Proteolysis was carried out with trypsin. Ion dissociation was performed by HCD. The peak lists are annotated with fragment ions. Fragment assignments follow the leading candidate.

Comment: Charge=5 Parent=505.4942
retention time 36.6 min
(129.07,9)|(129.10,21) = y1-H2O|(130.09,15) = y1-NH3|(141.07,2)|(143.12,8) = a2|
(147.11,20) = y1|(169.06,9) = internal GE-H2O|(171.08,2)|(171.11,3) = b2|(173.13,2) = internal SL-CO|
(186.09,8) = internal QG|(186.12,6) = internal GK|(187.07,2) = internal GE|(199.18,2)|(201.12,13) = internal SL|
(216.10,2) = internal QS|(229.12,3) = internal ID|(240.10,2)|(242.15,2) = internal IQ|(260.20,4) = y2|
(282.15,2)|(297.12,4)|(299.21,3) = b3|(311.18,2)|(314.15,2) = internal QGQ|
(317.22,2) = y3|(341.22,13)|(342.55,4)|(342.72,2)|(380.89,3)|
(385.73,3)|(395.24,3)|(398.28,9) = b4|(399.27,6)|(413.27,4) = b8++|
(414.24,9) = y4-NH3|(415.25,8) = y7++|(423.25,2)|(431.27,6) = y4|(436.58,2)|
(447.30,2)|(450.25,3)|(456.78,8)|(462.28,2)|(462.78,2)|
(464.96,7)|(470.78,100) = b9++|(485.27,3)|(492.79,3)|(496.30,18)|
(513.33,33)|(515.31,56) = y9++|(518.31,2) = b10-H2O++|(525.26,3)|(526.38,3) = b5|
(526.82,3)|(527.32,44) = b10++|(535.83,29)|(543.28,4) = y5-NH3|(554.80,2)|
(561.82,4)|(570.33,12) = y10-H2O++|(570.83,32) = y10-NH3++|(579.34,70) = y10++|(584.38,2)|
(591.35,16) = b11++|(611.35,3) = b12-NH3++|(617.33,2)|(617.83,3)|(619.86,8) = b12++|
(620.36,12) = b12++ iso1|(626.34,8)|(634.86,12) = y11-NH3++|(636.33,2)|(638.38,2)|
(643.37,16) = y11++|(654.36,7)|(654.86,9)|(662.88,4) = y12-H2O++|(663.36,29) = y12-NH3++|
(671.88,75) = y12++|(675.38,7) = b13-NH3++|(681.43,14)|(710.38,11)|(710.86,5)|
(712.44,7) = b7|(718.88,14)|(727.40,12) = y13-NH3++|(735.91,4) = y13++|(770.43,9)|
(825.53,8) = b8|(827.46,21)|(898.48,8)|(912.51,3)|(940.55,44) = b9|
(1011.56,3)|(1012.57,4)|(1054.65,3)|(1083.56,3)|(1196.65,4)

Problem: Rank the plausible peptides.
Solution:
1. IGKVKGEIDIQGQQSLRLENGIK (very strong)

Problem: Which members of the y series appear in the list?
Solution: y1, y2, y3, y4, y7, y9, y10, y11, y12 and y13.

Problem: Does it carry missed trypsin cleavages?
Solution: 3: after K3, K5 and R17.

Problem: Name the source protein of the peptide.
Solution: Ras association domain-containing protein 8 (RASSF8, Q8NHQ8), residues 295 to 317.

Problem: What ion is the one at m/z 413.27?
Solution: m/z 413.27, ion b8++, the first 8 residues (IGKVKGEI), charge 2+.